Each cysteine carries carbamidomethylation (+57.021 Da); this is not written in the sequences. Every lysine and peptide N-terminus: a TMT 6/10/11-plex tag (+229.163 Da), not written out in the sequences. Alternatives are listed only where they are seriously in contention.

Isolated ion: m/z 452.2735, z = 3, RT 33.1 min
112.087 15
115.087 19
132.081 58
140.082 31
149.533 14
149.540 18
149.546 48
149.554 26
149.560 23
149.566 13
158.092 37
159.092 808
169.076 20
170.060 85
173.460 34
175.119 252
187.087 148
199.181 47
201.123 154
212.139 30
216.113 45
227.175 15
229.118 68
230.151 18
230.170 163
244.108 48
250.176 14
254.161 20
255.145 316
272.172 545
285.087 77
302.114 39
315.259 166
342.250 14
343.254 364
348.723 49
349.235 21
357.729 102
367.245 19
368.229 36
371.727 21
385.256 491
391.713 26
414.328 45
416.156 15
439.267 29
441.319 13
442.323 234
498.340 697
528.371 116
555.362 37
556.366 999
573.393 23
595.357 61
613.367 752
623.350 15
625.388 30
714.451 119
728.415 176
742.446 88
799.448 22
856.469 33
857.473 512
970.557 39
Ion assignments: 175.119 is y1+ +R, 272.172 is y2+ +P, 385.256 is y3+ +L, 498.340 is y4+ +L, 613.367 is y5+ +D, 799.448 is y6+ +W, 856.469 is y7+ +G, 343.254 is b1+ +I, 442.323 is b2+ +V, 556.366 is b4+ +GG, 742.446 is b5+ +W, 857.473 is b6+ +D, 970.557 is b7+ +L, 158.092 is y1-NH3+, 254.161 is y2-H2O+, 255.145 is y2-NH3+, 367.245 is y3-H2O+, 368.229 is y3-NH3+, 595.357 is y5-H2O+, 391.713 is y6-NH3++, 315.259 is a1+, 414.328 is a2+, 528.371 is a4+, 714.451 is a5+, 199.181 is internal LL-CO, 201.123 is internal DL-CO, 216.113 is internal GW-CO, 227.175 is internal LL, 229.118 is internal DL, 244.108 is internal GW, 302.114 is internal WD, 416.156 is internal GGWD, 112.087 is imm R-NH3, 159.092 is imm W, 230.170 is intact tag
Best candidate: IVGGWDLLPR [confident]
Monoisotopic mass: 1353.7972 Da; Mass error: +1.1 ppm; Explained intensity: 86%; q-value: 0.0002; From protein: L-amino-acid oxidase (IL4I1, Q96RQ9); Species: Homo sapiens

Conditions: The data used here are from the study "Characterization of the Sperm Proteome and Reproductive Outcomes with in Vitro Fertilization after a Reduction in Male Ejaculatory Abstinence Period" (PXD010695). Material from Homo sapiens was analysed. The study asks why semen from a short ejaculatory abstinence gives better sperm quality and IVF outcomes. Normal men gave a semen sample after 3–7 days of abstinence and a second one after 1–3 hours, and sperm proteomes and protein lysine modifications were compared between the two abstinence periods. Conditions of this sample: material: sperm from semen; clinical group: normal. For digestion, trypsin was used. The instrument in this experiment was Orbitrap Fusion; ions were fragmented by HCD.